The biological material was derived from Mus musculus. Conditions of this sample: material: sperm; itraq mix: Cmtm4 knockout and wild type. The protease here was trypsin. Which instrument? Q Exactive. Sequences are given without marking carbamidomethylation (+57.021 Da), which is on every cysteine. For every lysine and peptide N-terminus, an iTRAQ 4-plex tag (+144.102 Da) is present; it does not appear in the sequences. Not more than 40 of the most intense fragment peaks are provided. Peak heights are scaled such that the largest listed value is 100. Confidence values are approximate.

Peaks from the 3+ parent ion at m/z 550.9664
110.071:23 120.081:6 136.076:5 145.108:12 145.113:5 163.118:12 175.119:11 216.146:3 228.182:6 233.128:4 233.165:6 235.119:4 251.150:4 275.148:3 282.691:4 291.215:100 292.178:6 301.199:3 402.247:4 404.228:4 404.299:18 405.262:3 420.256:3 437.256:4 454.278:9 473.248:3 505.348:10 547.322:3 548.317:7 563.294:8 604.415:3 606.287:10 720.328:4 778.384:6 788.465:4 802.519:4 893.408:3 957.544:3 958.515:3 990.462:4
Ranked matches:
- KFPPDGSAPYGAR [fairly high, 90%]
Theoretical neutral mass: 1649.8769 Da
Precursor mass error: +0.3 ppm
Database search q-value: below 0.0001
Organism: Mus musculus
Neutral mass: 1649.877 Da
Order not fixed by the main ion series: K1-F2, G6-A8, P9-A12
Fragment matches: {"175.119": "y1", "563.294": "y5", "778.384": "y8", "893.408": "y9", "990.462": "y10", "282.691": "b2++", "437.256": "b5++", "120.081": "Imm-F", "136.076": "Imm-Y", "145.108": "tag ion"}